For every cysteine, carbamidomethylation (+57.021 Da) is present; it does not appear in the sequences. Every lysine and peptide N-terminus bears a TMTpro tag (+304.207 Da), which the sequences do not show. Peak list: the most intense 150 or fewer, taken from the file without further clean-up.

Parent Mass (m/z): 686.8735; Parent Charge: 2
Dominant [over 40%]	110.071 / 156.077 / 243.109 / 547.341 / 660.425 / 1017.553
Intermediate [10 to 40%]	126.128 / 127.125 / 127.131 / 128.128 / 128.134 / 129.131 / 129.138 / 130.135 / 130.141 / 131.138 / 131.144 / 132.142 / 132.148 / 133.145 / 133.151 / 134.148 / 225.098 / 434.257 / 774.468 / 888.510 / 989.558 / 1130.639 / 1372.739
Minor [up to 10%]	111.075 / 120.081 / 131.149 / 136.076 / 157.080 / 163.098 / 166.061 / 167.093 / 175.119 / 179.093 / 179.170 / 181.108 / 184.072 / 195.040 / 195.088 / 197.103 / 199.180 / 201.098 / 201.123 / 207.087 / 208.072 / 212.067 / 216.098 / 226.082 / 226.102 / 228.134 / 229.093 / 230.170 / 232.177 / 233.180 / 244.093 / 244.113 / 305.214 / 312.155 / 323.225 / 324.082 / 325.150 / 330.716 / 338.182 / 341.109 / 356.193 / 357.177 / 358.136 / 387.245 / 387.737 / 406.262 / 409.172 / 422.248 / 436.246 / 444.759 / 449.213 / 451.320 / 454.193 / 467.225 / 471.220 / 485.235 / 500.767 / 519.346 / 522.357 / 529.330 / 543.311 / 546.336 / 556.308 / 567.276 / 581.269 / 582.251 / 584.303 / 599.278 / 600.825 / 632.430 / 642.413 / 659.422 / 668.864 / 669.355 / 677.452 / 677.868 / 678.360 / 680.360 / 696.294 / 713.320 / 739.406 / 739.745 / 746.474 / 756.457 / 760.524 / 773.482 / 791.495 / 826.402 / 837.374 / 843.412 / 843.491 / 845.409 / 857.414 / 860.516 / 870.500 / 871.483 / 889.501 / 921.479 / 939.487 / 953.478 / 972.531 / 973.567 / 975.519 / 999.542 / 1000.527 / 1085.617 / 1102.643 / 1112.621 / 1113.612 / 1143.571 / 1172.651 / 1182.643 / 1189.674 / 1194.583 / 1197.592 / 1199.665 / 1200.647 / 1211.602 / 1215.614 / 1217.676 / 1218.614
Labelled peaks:
156.08: y1+
243.11: y2+
356.19: y3+
485.24: y4+
599.28: y5+
713.32: y6+
826.40: y7+
939.49: y8+
434.26: b1+
547.34: b2+
660.43: b3+
774.47: b4+
888.51: b5+
1017.55: b6+
1130.64: b7+
1217.68: b8+
225.10: y2-H2O+
338.18: y3-H2O+
467.23: y4-H2O+
581.27: y5-H2O+
582.25: y5-NH3+
696.29: y6-NH3+
921.48: y8-H2O+
529.33: b2-H2O+
642.41: b3-H2O+
756.46: b4-H2O+
870.50: b5-H2O+
871.48: b5-NH3+
999.54: b6-H2O+
1000.53: b6-NH3+
1112.62: b7-H2O+
1113.61: b7-NH3+
1199.67: b8-H2O+
1200.65: b8-NH3+
406.26: a1+
519.35: a2+
632.43: a3+
746.47: a4+
860.52: a5+
989.56: a6+
1102.64: a7+
1189.67: a8+
677.87: precursor-H2O++
678.36: precursor-NH3++
1372.74: precursor+
201.10: internal NN-CO
201.12: internal LS
216.10: internal NE-CO
226.08: internal NE-H2O
228.13: internal IN
229.09: internal NN
244.09: internal NE
357.18: internal NEL
358.14: internal NNE
471.22: internal INNE
110.07: imm(H)
305.21: tag ion
126.13: tag reporter
127.13: tag reporter
127.13: tag reporter
128.13: tag reporter
128.13: tag reporter
129.13: tag reporter
129.14: tag reporter
130.14: tag reporter
130.14: tag reporter
131.14: tag reporter
131.14: tag reporter
131.15: tag reporter
132.14: tag reporter
132.15: tag reporter
133.15: tag reporter
133.15: tag reporter
134.15: tag reporter
111.08: imm(H) iso1
157.08: y1+ iso1
226.10: y2-H2O+ iso1
244.11: y2+ iso1
Proposed peptide: ELINNELSH (99%)
PTMs: only the fixed ones
Calculated monoisotopic mass: 1371.7319 Da
Error: +0.4 ppm
Share of listed intensity explained: 89%
Bond coverage: 8 of 8
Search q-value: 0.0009
Observed mass: 1371.732 Da
Termini: one end was not made by the enzyme
Order not shown by the fragments: none

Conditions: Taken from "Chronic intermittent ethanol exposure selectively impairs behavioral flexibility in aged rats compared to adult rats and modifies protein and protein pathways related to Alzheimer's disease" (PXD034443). The sample under study is from Rattus norvegicus. Protease for the digest: trypsin. Instrument: Q Exactive HF.